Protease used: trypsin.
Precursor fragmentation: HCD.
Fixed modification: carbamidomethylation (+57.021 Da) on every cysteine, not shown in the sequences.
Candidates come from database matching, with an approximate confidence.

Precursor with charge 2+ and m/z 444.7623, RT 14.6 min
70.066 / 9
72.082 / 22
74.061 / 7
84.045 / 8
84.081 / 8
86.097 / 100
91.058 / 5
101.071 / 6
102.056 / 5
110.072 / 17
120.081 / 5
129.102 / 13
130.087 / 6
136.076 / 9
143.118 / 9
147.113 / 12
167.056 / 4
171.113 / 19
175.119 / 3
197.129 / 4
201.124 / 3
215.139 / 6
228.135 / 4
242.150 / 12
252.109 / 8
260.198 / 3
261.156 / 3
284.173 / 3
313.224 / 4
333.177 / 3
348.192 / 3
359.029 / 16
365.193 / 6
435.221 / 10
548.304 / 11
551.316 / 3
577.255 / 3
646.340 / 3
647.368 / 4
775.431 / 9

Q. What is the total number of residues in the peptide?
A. 9 residues in total.

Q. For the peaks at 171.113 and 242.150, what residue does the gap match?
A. For a gap of 71.037, the match is alanine (A), with residue mass 71.037.

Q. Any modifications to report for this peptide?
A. No, none to report.

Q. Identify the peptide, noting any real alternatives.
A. {"LGAVISSNK": 0.99}

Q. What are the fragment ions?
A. 72.082 (immonium V); 84.081 (immonium K-NH3); 86.097 (immonium L/I); 129.102 (y1-H2O); 130.087 (y1-NH3); 143.118 (a2); 147.113 (y1); 171.113 (b2); 201.124 (int IS); 228.135 (int GAV); 242.150 (b3); 261.156 (y2); 348.192 (y3); 435.221 (y4); 548.304 (y5); 647.368 (y6); 775.431 (y8)

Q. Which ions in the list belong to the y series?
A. y1, y2, y3, y4, y5, y6 and y8.

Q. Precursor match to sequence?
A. A theoretical m/z of 444.7611 puts the error at +2.7 ppm.

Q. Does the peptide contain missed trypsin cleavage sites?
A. None were missed.

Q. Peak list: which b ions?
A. b2 and b3.